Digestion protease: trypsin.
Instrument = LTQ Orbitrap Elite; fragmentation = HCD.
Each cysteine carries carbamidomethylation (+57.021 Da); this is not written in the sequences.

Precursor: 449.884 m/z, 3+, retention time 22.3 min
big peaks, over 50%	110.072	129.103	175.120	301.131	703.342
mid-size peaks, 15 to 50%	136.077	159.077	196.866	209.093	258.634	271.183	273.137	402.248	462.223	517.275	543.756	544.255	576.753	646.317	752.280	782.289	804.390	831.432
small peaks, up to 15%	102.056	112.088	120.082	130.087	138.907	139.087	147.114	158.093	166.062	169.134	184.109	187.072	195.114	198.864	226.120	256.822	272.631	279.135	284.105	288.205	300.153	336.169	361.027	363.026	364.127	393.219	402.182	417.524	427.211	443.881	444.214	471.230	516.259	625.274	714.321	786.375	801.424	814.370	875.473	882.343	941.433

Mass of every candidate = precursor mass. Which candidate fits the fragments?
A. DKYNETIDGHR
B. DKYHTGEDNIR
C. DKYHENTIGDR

Option B, DKYHTGEDNIR. Count the b and y ions that match: 3 for A, 10 for B and 6 for C.

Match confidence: 99%
Assigned peaks:
mz,ion
102.06,E immonium
110.07,H immonium
112.09,R-17 immonium
136.08,Y immonium
158.09,y1-17
159.08,int TG
175.12,y1
187.07,int GE
226.12,b2-18
272.63,b4^2+
273.14,int YH-28
288.21,y2
301.13,int YH
402.18,int YHT
402.25,y3
443.88,prec-18^3+
444.21,prec-18^3+ M+1
462.22,y8-18^2+
471.23,y8^2+
516.26,a4
517.28,y4
543.76,y9-18^2+
544.26,b4
646.32,y5
703.34,y6
786.38,y7-18
804.39,y7